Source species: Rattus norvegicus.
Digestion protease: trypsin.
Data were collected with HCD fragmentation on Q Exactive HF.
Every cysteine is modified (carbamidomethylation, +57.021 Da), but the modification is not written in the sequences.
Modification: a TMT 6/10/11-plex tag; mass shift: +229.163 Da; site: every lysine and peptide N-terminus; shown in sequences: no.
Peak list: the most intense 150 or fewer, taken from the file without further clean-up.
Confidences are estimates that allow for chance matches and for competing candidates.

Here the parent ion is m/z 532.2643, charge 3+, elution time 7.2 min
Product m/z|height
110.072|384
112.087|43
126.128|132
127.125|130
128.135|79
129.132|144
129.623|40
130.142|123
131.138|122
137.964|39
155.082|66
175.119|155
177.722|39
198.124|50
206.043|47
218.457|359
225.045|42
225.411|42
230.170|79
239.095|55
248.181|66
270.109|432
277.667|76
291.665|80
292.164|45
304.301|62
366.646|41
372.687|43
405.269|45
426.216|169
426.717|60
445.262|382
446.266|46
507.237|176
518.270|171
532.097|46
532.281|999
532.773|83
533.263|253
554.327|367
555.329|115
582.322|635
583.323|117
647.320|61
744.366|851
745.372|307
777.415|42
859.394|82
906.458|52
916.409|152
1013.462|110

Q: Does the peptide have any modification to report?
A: No.

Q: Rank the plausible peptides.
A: ASGHPGDPESQQR
P(correct): 99%

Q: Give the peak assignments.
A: 744.366 [y6], 582.322 [b4], 270.109 [int. PGD], 110.072 [imm(H)], 445.262 [b3], 554.327 [a4], 745.372 [y6 iso1], 507.237 [y9++], 518.270 [y4], 426.216 [b7++], 175.119 [y1], 916.409 [y8], 129.132 [reporter], 126.128 [reporter], 127.125 [reporter], 130.142 [reporter], 131.138 [reporter], 583.323 [b4 iso1], 555.329 [a4 iso1], 1013.462 [y9], 859.394 [y7], 291.665 [b4++], 128.135 [reporter], 230.170 [cleaved tag], 155.082 [int. PG], 647.320 [y5], 426.717 [b7++ iso1], 446.266 [b3 iso1], 292.164 [b4++ iso1], 112.087 [imm(R-NH3)], 372.687 [y6++]